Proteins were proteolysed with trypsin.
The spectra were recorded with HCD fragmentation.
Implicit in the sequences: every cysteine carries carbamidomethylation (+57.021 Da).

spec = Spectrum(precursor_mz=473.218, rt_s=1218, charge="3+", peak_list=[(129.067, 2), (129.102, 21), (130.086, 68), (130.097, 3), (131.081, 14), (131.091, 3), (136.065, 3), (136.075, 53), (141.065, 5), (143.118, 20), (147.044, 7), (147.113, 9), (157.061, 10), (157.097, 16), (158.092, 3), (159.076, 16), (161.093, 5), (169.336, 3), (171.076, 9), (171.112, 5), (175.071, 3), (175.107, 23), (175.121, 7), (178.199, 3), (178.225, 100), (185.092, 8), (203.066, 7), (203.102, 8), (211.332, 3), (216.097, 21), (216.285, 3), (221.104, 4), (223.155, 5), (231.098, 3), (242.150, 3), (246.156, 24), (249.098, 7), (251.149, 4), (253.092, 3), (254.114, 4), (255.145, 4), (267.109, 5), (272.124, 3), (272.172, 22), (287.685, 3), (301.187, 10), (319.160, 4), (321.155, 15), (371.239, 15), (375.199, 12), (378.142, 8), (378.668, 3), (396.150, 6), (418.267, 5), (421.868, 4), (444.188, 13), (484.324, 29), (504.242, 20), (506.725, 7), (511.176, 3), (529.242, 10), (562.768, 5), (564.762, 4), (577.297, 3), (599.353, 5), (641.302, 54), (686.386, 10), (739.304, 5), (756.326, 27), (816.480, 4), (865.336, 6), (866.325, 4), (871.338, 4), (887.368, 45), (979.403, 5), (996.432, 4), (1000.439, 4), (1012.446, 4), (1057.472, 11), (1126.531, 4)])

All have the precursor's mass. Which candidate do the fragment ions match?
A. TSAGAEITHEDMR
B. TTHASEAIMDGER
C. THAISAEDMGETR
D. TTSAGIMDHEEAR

Answer D: TTSAGIMDHEEAR.

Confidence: 99%
Interpreted peaks: y5 (641.302), y7 (887.368), y6 (756.326), y2 (246.156), a2 (175.107), SAG internal (216.097), y4 (504.242), y5++ (321.155), y7++ (444.188), y3 (375.199), y9 (1057.472), y9++ (529.242), b2-H2O (185.092), HEE-H2O internal (378.142), b2 (203.102), y1 (175.121), HEE internal (396.150), y6-NH3 (739.304), y10++ (564.762), DHEE internal (511.176), y6++ (378.668), y1-NH3 (158.092), AGI internal (242.150), b3-H2O (272.124)